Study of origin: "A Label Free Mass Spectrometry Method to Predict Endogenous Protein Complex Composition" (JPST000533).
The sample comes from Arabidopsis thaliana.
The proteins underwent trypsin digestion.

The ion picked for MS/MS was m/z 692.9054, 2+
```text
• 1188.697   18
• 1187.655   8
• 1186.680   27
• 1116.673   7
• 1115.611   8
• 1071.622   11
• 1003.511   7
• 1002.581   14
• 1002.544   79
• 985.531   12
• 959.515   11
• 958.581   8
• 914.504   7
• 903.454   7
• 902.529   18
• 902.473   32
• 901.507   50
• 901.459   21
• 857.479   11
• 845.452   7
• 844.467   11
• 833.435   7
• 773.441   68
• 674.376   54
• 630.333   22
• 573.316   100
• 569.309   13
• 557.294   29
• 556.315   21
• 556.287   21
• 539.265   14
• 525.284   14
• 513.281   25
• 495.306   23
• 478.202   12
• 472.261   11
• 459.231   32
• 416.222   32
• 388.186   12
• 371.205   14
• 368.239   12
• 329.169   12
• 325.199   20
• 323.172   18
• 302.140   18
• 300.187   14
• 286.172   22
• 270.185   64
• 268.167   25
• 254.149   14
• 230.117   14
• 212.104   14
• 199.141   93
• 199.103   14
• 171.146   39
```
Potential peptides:
* VVALTGAVTPPGFR: 90%
Modified residues: none | Calculated monoisotopic mass: 1383.7874 Da | Mass error: +6.4 ppm | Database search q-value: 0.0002
Peak annotations: 573.316 (y5), 199.141 (b2), 1002.544 (y10), 773.441 (y7), 270.185 (b3), 674.376 (y6), 901.507 (y9), 459.231 (y4-NH3), 1186.680 (y12), 556.287 (y5-NH3), 985.531 (y10-NH3), 844.467 (y8), 1115.611 (y11)